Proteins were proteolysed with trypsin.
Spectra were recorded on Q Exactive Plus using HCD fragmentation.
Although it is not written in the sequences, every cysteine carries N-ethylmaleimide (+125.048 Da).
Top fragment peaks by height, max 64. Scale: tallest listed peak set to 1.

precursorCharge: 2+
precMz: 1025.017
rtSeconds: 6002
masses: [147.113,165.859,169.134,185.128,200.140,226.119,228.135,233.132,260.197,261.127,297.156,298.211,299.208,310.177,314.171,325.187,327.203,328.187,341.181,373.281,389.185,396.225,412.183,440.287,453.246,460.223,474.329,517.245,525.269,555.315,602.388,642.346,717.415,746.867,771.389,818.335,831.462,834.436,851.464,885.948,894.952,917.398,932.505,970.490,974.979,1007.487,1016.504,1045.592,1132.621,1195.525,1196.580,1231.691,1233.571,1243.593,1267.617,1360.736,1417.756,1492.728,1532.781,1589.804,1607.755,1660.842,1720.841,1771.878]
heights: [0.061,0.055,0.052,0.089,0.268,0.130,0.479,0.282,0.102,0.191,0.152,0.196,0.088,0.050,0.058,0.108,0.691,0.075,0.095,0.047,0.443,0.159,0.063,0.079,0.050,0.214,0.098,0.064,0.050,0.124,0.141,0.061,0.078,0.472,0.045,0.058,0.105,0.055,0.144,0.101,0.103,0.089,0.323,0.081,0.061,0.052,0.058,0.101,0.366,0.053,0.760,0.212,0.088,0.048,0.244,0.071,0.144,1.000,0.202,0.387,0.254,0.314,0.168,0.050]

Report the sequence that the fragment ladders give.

A precursor at m/z 1025.017 with charge 2+ means a neutral mass of 2048.019 Da.

Here is the y series, read from the C-terminus and starting from water plus a proton (19.018):
y1 147.113: +128.095 = K
y2 260.197: +113.084 = L/I
y3 373.281: +113.084 = L/I
y4 474.329: +101.048 = T
y? 602.388: +128.059 = a gap that could be Q, or A + G
y? 717.415: +115.027 = D
y? 831.462: +114.047 = N
y? 932.505: +101.043 = T
y? 1045.592: +113.087 = L/I
y? 1132.621: +87.029 = S
y? 1231.691: +99.070 = V
y? 1360.736: +129.045 = E
y? 1417.756: +57.020 = G
y? 1532.781: +115.025 = a mass that would fit D
y? 1589.804: +57.023 = G
y? 1660.842: +71.038 = A
Step from the last y ion to MH+: 388.18 = a gap that this step does not resolve

b fragments, read from the N-terminus, starting with one proton (1.007):
b2 261.127: +260.120 = a gap that could be L/I + M(+15.99), or P + Y
b3 389.185: +128.058 = Q
b4 460.223: +71.038 = A
b5 517.245: +57.022 = G
b? 818.335: +301.090 = a gap that could be D + W
b? 917.398: +99.063 = V

Sequence with mass gaps: <gap 260.120>QAG<gap 115.025>GEVSLTND<gap 128.059>TLLK. I and L are not distinguished.

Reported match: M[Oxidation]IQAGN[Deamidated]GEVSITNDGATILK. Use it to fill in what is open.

260.120 = M[Oxidation]I (calculated 260.119)
115.025 = N[Deamidated] (calculated 115.027)
128.059 = GA (calculated 128.059)
Its calculated mass is 2048.010 Da, and the precursor gives 2048.019.

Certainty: 99%
Peak annotations: 147.11: y1, 233.13: a2, 260.20: y2, 261.13: b2, 325.19: b3-CH4SO, 373.28: y3, 389.19: b3, 396.23: b4-CH4SO, 453.25: b5-CH4SO, 460.22: b4, 474.33: y4, 517.25: b5, 602.39: y6, 717.42: y7, 818.34: b8, 831.46: y8, 885.95: y18-H2O²⁺, 894.95: y18²⁺, 917.40: b9, 932.51: y9, 1016.50: precursor-NH3²⁺, 1045.59: y10, 1132.62: y11, 1231.69: y12, 1360.74: y13, 1417.76: y14, 1532.78: y15, 1589.80: y16, 1660.84: y17, 1771.88: y18-NH3